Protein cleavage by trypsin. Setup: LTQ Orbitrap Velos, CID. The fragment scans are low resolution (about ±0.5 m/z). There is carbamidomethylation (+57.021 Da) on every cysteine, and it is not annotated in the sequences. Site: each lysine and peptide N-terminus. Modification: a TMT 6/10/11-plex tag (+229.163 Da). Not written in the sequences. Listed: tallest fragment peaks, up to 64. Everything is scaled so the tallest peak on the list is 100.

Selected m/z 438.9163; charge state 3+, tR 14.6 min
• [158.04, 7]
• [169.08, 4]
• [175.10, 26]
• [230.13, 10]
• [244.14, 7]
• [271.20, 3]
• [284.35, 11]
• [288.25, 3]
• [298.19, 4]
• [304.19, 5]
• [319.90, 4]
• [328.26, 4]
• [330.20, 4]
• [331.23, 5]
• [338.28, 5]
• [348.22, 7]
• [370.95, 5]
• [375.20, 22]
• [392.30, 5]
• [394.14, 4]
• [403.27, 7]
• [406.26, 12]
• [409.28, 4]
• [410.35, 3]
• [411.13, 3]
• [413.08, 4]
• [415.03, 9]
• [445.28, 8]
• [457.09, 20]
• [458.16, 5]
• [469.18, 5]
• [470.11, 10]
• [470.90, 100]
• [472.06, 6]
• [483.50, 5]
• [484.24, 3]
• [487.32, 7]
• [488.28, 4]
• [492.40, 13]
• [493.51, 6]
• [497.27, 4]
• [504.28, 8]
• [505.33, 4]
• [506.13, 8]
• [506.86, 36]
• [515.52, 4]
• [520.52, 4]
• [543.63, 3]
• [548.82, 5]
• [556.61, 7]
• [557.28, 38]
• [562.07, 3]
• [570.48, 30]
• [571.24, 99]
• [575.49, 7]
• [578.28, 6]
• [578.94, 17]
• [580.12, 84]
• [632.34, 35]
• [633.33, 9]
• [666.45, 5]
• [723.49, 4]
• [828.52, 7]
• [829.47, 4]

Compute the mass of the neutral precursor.
Computed: 1313.727 Da. Method: (m/z − 1.00728) × 3.

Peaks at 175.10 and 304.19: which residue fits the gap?
Gap of 129.09 observed, consistent with residue mass 129.04 for glutamate (E).

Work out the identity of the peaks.
m/z 175.10: y1 +R
m/z 304.19: y2 +E
m/z 375.20: y3 +A
m/z 504.28: y4 +E
m/z 288.25: y5²⁺ +A
m/z 632.34: y6 +G
m/z 828.52: y8 +PV
m/z 415.03: y8²⁺
m/z 331.23: b1 +T
m/z 487.32: b2 +R
m/z 470.90: b7²⁺
m/z 571.24: b9²⁺ +AE
m/z 666.45: b4-NH3
m/z 505.33: y4 M+1
m/z 633.33: y6 M+1
m/z 829.47: y8 M+1

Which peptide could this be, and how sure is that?
* TRPVGAEAER, probability 0.99

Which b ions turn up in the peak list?
b1, b2, b7 and b9.

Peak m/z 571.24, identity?
That's b9²⁺ at m/z 571.24, in other words the first 9 residues (TRPVGAEAE), charge 2+.

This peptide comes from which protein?
Uncharacterized protein (PECAL_6P00670, A0A8J2SXK3), residues 100 to 109; number of other genes with the same peptide: 1.

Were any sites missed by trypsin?
There are none.